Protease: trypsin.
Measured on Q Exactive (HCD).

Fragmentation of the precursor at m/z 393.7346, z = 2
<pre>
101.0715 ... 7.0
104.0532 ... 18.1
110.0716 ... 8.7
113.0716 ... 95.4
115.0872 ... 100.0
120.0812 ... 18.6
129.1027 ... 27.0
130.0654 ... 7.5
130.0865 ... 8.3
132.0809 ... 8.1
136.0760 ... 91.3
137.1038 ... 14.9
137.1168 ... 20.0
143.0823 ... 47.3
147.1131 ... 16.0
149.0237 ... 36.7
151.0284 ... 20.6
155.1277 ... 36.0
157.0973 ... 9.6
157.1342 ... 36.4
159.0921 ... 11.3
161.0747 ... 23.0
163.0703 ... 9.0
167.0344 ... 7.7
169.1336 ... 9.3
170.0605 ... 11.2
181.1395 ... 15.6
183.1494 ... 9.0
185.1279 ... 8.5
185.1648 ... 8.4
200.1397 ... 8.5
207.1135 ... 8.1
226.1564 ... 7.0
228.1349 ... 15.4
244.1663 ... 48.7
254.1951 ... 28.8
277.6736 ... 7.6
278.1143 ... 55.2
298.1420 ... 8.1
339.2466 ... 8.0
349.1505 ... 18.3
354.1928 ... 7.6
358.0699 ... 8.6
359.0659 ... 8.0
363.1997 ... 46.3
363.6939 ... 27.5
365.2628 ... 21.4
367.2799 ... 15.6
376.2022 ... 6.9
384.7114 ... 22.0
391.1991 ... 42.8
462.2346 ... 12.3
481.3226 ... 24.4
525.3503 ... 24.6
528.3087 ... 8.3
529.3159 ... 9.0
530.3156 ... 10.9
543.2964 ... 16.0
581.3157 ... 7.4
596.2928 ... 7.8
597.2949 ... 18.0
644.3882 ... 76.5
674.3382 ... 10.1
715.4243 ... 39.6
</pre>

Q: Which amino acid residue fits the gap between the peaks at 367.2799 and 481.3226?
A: The gap amounts to 114.0427; the matching residue is asparagine (N) at residue mass 114.0429.

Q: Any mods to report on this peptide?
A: Yes, the peptide carries a heavy SILAC label on K7.

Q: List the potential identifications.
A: AAYNLVK[Label:13C(6)15N(2)] (confidence 0.99)

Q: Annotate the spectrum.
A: {"a_2": 115.0872, "immonium Y": 136.0760, "y_5": 644.3882, "b_2": 143.0823, "int YNL": 391.1991, "y_6": 715.4243, "y_1": 155.1277, "y_2": 254.1951, "y_4": 481.3226, "y_1-H2O": 137.1168, "int AYN": 349.1505, "y_3": 367.2799, "int AYNL": 462.2346}

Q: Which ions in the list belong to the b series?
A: b2.